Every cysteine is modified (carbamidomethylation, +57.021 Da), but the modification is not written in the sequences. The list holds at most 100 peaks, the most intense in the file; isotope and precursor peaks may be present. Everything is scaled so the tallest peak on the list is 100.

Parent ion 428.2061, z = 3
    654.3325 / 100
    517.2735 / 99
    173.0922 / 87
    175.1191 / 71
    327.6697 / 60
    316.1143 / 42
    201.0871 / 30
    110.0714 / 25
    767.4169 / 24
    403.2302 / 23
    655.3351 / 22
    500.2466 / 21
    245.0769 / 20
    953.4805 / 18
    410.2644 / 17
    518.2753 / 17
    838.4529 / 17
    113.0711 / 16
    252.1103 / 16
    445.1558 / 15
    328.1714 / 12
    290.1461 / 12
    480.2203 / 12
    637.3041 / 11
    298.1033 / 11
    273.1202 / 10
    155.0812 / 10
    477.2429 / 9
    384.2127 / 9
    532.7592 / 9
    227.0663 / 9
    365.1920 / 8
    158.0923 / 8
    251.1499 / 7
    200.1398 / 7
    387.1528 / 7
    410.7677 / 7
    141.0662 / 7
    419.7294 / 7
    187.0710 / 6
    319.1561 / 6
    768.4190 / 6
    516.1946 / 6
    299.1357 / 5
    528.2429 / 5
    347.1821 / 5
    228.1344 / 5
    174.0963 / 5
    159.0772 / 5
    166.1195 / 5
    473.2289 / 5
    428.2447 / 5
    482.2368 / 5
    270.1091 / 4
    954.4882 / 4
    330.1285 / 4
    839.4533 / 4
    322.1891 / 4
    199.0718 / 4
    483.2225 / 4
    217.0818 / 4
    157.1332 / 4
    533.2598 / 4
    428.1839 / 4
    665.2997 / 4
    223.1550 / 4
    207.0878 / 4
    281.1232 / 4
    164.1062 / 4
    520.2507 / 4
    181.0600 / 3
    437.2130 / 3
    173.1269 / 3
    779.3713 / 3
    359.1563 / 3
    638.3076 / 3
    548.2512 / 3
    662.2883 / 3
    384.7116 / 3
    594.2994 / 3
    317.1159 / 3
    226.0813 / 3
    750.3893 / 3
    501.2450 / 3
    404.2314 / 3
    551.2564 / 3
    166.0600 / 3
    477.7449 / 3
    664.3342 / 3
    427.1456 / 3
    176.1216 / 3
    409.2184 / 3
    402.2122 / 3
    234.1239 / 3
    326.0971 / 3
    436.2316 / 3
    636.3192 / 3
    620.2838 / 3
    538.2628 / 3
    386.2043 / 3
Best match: none found

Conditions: In terms of species, the sample is from Mus musculus. Sample conditions: strain: C57BL/6; material: primary cortical neurons (embryonic, 7 days in vitro); medium: neurobasal medium with B27; extract: N-terminal peptide enrichment (TAILS); fraction: fraction 1. The proteins underwent trypsin digestion. Setup: LTQ Orbitrap, HCD.